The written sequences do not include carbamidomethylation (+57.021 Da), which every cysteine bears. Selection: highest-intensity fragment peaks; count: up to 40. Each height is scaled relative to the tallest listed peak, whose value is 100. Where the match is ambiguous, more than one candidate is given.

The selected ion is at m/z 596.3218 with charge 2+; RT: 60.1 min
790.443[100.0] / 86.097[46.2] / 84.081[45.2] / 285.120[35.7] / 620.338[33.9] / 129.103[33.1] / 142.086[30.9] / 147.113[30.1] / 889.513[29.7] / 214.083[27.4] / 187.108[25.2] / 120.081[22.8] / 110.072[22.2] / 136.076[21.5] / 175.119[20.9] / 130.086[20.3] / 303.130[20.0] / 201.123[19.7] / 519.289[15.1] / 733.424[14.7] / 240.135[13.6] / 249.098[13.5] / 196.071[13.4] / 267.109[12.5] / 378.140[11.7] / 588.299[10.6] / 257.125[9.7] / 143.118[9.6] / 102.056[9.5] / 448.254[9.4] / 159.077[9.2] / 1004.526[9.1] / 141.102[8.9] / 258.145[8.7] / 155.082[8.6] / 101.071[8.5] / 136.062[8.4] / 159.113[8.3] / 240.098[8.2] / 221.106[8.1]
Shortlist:
#1 GSSAVGLTASVSR [0.99]
Elemental formula: C48H86N16O19
Theoretical neutral mass: 1190.6255 Da
Precursor mass error: +3.0 ppm
Matched intensity: 51%
Cleavages seen: 7 of 12
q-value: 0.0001
Protein: DNA replication licensing factor mcm-4 (mcm-4, Q95XQ8)
Species: Caenorhabditis elegans
Precursor neutral mass: 1190.629 Da
Stretches of unproven order: G1-A4, S10-S12
Ions assigned:
* 790.443 = y8
* 86.097 = immonium L/I
* 285.120 = b4-H2O
* 620.338 = y6
* 889.513 = y9
* 214.083 = b3-H2O
* 187.108 = int SV
* 175.119 = y1
* 303.130 = b4
* 519.289 = y5
* 733.424 = y7
* 240.135 = int SAV-H2O
* 448.254 = y4
* 159.077 = int SA
* 258.145 = int SAV
* 159.113 = int SV-CO

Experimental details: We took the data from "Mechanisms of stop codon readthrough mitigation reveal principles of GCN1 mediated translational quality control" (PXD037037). The study's record names Caenorhabditis elegans and Homo sapiens. The digest was prepared with trypsin. Which instrument and fragmentation? Q Exactive HF and HCD.